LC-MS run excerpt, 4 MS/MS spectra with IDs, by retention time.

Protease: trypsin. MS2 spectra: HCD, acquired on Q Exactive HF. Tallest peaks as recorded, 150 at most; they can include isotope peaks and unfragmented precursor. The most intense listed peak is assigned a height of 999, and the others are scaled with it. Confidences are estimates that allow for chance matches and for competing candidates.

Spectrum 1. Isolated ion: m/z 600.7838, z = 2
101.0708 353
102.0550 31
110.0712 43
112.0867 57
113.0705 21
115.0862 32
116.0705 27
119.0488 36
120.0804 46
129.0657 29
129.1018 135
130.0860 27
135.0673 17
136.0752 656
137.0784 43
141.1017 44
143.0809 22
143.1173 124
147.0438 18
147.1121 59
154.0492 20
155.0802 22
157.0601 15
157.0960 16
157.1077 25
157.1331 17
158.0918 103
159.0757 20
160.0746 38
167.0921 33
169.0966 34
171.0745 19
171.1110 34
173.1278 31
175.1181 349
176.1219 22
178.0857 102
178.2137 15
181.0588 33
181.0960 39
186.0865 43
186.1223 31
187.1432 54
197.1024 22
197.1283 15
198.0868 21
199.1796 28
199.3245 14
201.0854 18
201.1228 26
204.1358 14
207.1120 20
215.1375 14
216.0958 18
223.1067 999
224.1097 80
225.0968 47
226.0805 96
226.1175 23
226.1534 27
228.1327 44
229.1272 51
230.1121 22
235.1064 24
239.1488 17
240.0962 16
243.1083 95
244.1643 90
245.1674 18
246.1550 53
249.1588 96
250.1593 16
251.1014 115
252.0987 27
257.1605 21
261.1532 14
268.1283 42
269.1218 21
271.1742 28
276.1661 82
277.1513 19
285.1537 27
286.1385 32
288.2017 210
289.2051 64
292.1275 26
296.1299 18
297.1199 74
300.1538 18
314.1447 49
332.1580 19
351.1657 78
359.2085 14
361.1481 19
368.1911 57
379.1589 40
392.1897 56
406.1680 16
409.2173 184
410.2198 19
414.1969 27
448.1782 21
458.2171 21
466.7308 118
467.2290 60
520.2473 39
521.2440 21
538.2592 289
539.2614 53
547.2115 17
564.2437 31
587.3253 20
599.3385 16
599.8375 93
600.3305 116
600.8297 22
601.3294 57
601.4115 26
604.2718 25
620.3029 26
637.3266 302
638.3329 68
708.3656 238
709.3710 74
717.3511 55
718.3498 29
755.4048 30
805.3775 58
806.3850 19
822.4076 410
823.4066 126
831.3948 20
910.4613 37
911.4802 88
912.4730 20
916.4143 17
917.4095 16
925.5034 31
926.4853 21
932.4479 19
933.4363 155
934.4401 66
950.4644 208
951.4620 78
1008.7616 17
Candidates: {"SYQNAVEYAR": "99%"}
Mods: none; Bonds covered: 8 of 9; Residues whose order the peaks leave open: S1-Y2
Ion assignments: {"223.11": "a2", "136.08": "imm. Y", "822.41": "y7", "101.07": "imm. Q", "175.12": "y1", "637.33": "y5", "538.26": "y4", "708.37": "y6", "950.46": "y8", "409.22": "y3", "933.44": "y8-NH3", "823.41": "y7 M+1", "143.12": "int. AV-CO", "466.73": "y8-H2O++", "251.10": "b2", "158.09": "y1-NH3", "243.11": "int. QN", "224.11": "a2 M+1", "351.17": "a3", "951.46": "y8 M+1", "709.37": "y6 M+1", "638.33": "y5 M+1", "934.44": "y8-NH3 M+1", "467.23": "y8-H2O++ M+1", "805.38": "y7-NH3", "112.09": "imm. R-NH3", "392.19": "y3-NH3", "539.26": "y4 M+1", "246.16": "y2", "229.13": "y2-NH3", "314.14": "int. QNA", "137.08": "imm. Y M+1", "186.09": "int. NA", "379.16": "b3", "520.25": "y4-H2O", "171.11": "int. AV", "102.06": "imm. E", "564.24": "b5", "414.20": "int. NAVE", "285.15": "int. NAV", "620.30": "y5-NH3", "292.13": "int. YQ", "157.11": "y1-H2O", "235.11": "int. YA", "176.12": "y1 M+1", "207.11": "int. YA-CO", "361.15": "b3-H2O", "806.39": "y7-NH3 M+1", "932.45": "y8-H2O", "410.22": "y3 M+1", "300.15": "int. AVE", "547.21": "b5-NH3", "406.17": "int. YQN"}

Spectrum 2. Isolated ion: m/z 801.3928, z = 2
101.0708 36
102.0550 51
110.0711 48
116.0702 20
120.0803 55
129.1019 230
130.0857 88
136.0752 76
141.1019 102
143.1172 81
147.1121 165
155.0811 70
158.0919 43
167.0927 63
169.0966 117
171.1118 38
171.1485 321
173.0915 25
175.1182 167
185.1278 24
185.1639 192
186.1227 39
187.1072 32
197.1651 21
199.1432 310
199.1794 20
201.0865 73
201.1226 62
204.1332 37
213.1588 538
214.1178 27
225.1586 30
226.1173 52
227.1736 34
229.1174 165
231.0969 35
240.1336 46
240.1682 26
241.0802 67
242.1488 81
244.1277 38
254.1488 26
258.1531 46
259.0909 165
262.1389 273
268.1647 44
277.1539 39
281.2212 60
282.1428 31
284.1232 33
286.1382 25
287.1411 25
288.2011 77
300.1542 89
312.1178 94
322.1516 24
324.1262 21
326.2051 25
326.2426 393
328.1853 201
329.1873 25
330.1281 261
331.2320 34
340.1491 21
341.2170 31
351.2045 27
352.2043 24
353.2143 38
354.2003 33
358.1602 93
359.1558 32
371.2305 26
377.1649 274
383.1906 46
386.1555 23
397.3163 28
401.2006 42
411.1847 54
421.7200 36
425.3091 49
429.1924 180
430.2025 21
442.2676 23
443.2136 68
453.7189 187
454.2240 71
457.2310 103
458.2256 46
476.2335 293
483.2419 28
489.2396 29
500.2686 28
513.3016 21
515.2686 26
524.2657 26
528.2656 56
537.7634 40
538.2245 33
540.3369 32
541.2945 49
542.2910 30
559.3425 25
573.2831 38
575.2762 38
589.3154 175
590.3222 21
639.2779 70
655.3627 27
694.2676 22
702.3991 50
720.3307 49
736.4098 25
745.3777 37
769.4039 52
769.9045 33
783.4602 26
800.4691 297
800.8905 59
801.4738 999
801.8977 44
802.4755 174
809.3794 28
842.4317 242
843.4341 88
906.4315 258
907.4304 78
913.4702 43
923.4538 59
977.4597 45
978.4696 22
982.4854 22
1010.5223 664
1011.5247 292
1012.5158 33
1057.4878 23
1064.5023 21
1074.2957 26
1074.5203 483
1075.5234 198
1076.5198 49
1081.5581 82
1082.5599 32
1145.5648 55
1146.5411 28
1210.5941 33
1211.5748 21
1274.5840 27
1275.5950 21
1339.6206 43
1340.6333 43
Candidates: {"VVEEAPAPGITSEM(ox)R": "99%"}
Mods: oxidation on M14; Bonds covered: 11 of 14; Residues whose order the peaks leave open: G9-I10, S12-E13
Ion assignments: {"1010.52": "y10-CH4SO", "1074.52": "y10", "171.15": "a2", "199.14": "b2", "1011.52": "y10-CH4SO M+1", "330.13": "int. EEA", "906.43": "y8", "842.43": "y8-CH4SO", "328.19": "b3", "1075.52": "y10 M+1", "453.72": "y8++", "175.12": "y1", "457.23": "b4", "312.12": "int. EEA-H2O", "358.16": "int. VEE", "843.43": "y8-CH4SO M+1", "1081.56": "y11-CH4SO", "907.43": "y8 M+1", "454.22": "y8++ M+1", "639.28": "y5", "528.27": "b5", "1145.56": "y11", "226.12": "int. APG", "102.06": "imm. E", "1076.52": "y10 M+2", "258.15": "y2-CH4SO", "240.13": "int. APA", "977.46": "y9", "268.16": "int. PGI", "158.09": "y1-NH3", "913.47": "y9-CH4SO", "537.76": "y10++", "575.28": "y5-CH4SO", "573.28": "y11++", "745.38": "y7-CH4SO", "421.72": "y8-CH4SO++", "538.22": "y4", "1210.59": "y12-CH4SO", "1082.56": "y11-CH4SO M+1", "489.24": "y9++", "809.38": "y7", "500.27": "a5", "329.19": "b3 M+1", "322.15": "y2", "1057.49": "y10-NH3", "978.47": "y9 M+1", "340.15": "int. VEE-H2O"}

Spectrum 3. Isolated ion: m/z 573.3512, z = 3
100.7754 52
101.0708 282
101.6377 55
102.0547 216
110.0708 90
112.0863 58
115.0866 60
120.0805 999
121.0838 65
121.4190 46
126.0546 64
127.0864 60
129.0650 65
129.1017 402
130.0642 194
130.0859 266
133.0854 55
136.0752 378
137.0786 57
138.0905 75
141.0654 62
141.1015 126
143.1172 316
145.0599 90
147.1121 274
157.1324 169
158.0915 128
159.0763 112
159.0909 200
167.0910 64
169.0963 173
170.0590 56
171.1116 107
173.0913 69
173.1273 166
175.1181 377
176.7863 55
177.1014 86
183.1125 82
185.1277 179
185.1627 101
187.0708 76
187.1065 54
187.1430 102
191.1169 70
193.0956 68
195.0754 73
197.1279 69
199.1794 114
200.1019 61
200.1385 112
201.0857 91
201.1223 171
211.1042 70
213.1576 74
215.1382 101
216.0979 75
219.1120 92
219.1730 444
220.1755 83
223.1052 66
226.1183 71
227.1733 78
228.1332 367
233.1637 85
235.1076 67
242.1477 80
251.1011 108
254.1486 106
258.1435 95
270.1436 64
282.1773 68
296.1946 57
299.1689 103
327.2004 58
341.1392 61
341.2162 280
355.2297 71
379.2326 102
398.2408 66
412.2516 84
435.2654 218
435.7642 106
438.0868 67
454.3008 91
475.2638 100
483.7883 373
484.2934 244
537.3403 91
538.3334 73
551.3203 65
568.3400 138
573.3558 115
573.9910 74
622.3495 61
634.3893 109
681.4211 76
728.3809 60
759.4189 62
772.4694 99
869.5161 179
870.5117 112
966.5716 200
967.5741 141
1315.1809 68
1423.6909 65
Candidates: {"VQILNLAPPAIIAAWK": "98%"}
Mods: none; Bonds covered: 10 of 15; Residues whose order the peaks leave open: V1-Q2, A10-I12, A13-W15
Ion assignments: {"129.10": "y1-H2O", "483.79": "y9++", "228.13": "b2", "101.07": "imm. Q", "341.22": "b3", "147.11": "y1", "130.09": "y1-NH3", "484.29": "y9++ M+1", "435.27": "y8++", "966.57": "y9", "159.09": "imm. W", "869.52": "y8", "967.57": "y9 M+1", "568.34": "b5", "200.14": "a2", "870.51": "y8 M+1", "435.76": "y8++ M+1", "299.17": "int. NLA", "379.23": "int. LAPP", "475.26": "y4", "772.47": "y7", "454.30": "b4", "537.34": "int. PAIIAA", "412.25": "int. LNLA", "681.42": "b6", "355.23": "int. QIL", "211.10": "b2-NH3", "282.18": "int. LAP", "551.32": "b5-NH3"}

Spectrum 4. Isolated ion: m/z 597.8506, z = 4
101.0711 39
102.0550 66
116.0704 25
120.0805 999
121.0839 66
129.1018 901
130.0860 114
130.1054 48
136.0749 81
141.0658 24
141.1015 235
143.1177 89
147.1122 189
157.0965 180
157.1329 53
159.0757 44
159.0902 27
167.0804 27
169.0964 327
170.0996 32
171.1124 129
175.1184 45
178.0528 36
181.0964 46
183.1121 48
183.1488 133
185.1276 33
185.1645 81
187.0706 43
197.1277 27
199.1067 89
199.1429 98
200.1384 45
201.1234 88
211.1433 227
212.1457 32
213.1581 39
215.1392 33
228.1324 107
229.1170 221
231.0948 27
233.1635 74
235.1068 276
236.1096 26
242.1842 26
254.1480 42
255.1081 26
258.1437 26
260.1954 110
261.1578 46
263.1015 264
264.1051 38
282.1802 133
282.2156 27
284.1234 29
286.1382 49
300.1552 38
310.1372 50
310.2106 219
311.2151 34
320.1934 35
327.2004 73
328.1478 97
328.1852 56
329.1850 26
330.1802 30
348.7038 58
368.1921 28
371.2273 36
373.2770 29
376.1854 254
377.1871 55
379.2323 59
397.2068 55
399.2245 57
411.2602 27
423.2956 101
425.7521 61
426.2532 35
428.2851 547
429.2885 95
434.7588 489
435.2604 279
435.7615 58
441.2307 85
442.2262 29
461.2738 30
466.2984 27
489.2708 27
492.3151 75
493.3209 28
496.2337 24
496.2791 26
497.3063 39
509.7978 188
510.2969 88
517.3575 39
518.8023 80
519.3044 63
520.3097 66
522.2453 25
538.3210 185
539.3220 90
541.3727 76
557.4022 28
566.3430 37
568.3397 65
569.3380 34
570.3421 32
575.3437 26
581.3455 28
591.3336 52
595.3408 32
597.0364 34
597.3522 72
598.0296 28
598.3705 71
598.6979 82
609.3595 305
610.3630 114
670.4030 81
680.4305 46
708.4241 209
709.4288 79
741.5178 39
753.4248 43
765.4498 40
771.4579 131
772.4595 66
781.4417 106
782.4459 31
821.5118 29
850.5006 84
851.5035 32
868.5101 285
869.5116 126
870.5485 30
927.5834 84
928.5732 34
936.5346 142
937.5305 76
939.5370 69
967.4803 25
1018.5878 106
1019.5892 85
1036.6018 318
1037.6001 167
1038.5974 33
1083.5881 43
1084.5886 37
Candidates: {"GVPLVLDAVIDFLPAPTEIPAIK": "99%"}
Mods: none; Bonds covered: 14 of 22; Residues whose order the peaks leave open: G1-V2, L4-V5, L6-A8, V9-F12, P20-A21
Ion assignments: {"120.08": "imm. F", "129.10": "a2", "428.29": "y4", "434.76": "y8++", "169.10": "int. PA", "1036.60": "y10", "609.36": "int. PLVLDA", "868.51": "y8", "435.26": "y8++ M+1", "235.11": "int. DF-CO", "263.10": "int. DF", "376.19": "int. IDF", "141.10": "int. PA-CO", "211.14": "int. PL", "229.12": "int. LD", "310.21": "int. VPL", "147.11": "y1", "509.80": "y10-H2O++", "538.32": "int. PLVLD", "157.10": "b2", "1037.60": "y10 M+1", "282.18": "int. LPA", "183.15": "int. PL-CO", "771.46": "y7", "171.11": "int. AV", "869.51": "y8 M+1", "130.09": "y1-NH3", "610.36": "int. PLVLDA M+1", "260.20": "y2", "1018.59": "y10-H2O", "423.30": "int. PLVL", "328.15": "int. PTE", "429.29": "y4 M+1", "539.32": "int. PLVLD M+1", "143.12": "int. AV-CO", "199.11": "int. PT", "201.12": "int. LD-CO", "510.30": "y10-H2O++ M+1", "441.23": "int. PTEI", "1019.59": "y10-H2O M+1", "850.50": "y8-H2O", "670.40": "y6", "185.16": "int. LV-CO", "518.80": "y10++", "541.37": "y5", "233.16": "int. FL-CO", "327.20": "y6-NH3++", "939.54": "y9", "772.46": "y7 M+1", "102.06": "imm. E", "121.08": "imm. F M+1", "519.30": "y10++ M+1", "425.75": "y8-H2O++", "379.23": "int. LPAP", "435.76": "y8++ M+2", "399.22": "int. VLDA", "328.19": "int. VLD", "377.19": "int. IDF M+1", "157.13": "int. AI-CO", "310.14": "int. PTE-H2O", "286.14": "int. DAV", "130.11": "a2 M+1", "261.16": "int. FL", "181.10": "int. PT-H2O", "159.08": "int. DA-CO", "187.07": "int. DA", "254.15": "b3", "765.45": "b8", "213.16": "int. LV", "264.11": "int. DF M+1", "300.16": "int. LDA", "566.34": "y11-H2O++", "426.25": "y8-H2O++ M+1", "311.22": "int. VPL M+1", "1038.60": "y10 M+2", "185.13": "int. AI", "851.50": "y8-H2O M+1", "170.10": "int. PA M+1", "212.15": "int. PL M+1", "461.27": "y9-H2O++", "231.09": "int. TE", "197.13": "int. VP", "466.30": "b5", "489.27": "int. IDFL", "411.26": "y4-NH3", "329.19": "int. VLD M+1", "242.18": "y2-H2O", "236.11": "int. DF-CO M+1", "575.34": "y11++"}